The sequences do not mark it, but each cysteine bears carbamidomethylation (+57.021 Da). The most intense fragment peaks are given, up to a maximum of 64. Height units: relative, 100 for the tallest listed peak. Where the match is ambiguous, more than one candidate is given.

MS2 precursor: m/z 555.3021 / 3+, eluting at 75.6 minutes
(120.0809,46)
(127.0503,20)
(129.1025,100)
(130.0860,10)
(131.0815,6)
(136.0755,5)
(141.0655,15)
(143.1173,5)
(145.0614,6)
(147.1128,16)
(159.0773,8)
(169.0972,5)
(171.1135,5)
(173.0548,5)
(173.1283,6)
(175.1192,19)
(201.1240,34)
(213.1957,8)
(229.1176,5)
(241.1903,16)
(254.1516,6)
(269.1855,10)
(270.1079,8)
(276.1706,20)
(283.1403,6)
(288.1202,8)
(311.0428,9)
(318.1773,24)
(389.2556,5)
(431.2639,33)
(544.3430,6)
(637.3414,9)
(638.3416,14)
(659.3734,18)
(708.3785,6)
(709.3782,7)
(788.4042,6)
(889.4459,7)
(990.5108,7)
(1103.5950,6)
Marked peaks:
y1-H2O 129.1025
Imm-F 120.0809
y4 431.2639
y3 318.1773
y6 659.3734
y1 147.1128
y1-NH3 130.0860
y9 990.5108
y10 1103.5950
a2 145.0614
y5 544.3430
y2²⁺ 131.0815
b2 173.0548
internal-IFK 389.2556
Top candidate: GDIFKITTEDIIGNK
Confidence in the match: 99%
Mods: none
Formula: C74H122N18O25
Monoisotopic mass: 1662.8829 Da
Backbone bonds with an ion: 9 of 14
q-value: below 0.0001
Precursor neutral mass: 1662.884 Da
Stretches of unproven order: G1-D2, I3-K5, T7-E9

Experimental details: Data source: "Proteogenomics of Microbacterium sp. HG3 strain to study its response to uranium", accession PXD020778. Sample source (organism): Microbacterium sp. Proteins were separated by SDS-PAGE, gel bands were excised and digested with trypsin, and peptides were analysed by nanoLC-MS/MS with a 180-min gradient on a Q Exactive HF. Sample details: strain: HG3. Proteins were digested with trypsin. Instrument | Q Exactive HF.